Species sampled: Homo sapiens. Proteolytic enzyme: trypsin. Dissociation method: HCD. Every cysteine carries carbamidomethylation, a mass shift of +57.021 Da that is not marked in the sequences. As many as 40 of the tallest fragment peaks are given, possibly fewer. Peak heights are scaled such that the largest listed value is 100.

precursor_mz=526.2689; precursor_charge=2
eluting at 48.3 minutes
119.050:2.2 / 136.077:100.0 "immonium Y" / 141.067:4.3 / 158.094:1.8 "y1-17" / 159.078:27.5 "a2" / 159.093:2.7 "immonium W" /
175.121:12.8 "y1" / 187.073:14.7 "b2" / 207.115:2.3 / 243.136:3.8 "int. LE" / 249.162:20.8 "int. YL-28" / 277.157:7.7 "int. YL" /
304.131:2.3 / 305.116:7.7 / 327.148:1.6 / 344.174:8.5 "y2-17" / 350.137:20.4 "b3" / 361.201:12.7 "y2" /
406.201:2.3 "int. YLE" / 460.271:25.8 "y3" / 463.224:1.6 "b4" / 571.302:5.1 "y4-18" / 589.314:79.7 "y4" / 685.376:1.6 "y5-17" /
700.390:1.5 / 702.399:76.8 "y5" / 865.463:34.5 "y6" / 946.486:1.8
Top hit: DAYLEVWR
Est. probability: 99%
Error: +9.3 ppm | Explained intensity: 95% | Source protein: Solute carrier family 35 member D3 (SLC35D3, Q5M8T2) | Position in protein: 387-394 | Precursor neutral mass: 1050.523 Da | Order not fixed by the main ion series: D1-A2